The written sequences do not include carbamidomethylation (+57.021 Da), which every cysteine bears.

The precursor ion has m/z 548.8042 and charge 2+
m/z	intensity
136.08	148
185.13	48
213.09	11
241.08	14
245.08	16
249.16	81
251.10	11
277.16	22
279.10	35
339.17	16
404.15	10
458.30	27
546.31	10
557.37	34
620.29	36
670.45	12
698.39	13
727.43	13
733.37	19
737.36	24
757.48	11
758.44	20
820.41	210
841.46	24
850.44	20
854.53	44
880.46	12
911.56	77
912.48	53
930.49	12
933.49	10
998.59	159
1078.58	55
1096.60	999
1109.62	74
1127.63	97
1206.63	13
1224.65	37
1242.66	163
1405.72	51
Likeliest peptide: R[Label:13C(6)15N(4)]GDIVFVDR[Label:13C(6)15N(4)]
Estimated probability: 0.55
Peak annotations:
ion	m/z
y1	185.13
b3	339.17
b6	698.39
y6	758.44
b8	912.48
y8	930.49
p	1096.60

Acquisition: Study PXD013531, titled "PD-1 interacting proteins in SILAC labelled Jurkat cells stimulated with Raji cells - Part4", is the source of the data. The biological material was derived from Homo sapiens. Jurkat-PD-1-OST cells mixed with SILAC heavy (Lys8/Arg10) Raji cells plus SEE, lysed in n-dodecyl-β-maltoside, Strep-Tactin affinity purification, trypsin digestion; Orbitrap Fusion Lumos HCD data-dependent acquisition. Proteolysis was carried out with trypsin. The measurements were made on Orbitrap Fusion Lumos. The peak lists were processed by MaxQuant, which moves fragments of known charge to their 1+ m/z.